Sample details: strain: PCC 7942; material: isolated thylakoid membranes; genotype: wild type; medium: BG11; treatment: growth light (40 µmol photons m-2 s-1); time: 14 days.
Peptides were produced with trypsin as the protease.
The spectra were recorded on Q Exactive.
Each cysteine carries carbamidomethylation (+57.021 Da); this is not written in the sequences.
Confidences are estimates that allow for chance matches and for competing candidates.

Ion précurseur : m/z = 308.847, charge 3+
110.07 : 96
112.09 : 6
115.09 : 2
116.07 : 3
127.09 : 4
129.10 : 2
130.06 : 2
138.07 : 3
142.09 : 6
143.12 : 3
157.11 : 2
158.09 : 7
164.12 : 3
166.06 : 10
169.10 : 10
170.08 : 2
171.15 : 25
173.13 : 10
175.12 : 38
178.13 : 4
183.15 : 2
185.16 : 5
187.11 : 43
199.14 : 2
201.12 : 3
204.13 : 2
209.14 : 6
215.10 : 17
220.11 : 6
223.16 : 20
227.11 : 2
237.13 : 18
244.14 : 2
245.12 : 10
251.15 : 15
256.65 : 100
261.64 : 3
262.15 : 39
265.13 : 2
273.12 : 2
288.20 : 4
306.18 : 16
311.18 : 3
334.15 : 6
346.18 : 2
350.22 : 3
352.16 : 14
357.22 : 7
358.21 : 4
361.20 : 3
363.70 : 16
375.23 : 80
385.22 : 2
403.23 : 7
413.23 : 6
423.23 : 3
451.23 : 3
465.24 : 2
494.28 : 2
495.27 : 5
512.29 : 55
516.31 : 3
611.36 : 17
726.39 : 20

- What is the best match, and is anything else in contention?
  #1 VVDVHISR	very high, 99%

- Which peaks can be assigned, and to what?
  175.12 -> y1, 262.15 -> y2, 375.23 -> y3, 512.29 -> y4, 256.65 -> y4^2+, 611.36 -> y5, 306.18 -> y5^2+, 726.39 -> y6, 363.70 -> y6^2+, 199.14 -> b2, 157.11 -> y1-H2O, 158.09 -> y1-NH3, 244.14 -> y2-H2O, 245.12 -> y2-NH3, 357.22 -> y3-H2O, 358.21 -> y3-NH3, 494.28 -> y4-H2O, 495.27 -> y4-NH3, 171.15 -> a2, 173.13 -> internal IS-CO, 187.11 -> internal VD-CO, 201.12 -> internal IS, 209.14 -> internal VH-CO, 215.10 -> internal VD, 223.16 -> internal HI-CO, 237.13 -> internal VH, 251.15 -> internal HI, 350.22 -> internal VHI, 352.16 -> internal DVH, 451.23 -> internal VDVH, 465.24 -> internal DVHI, 110.07 -> imm. H, 112.09 -> imm. R-NH3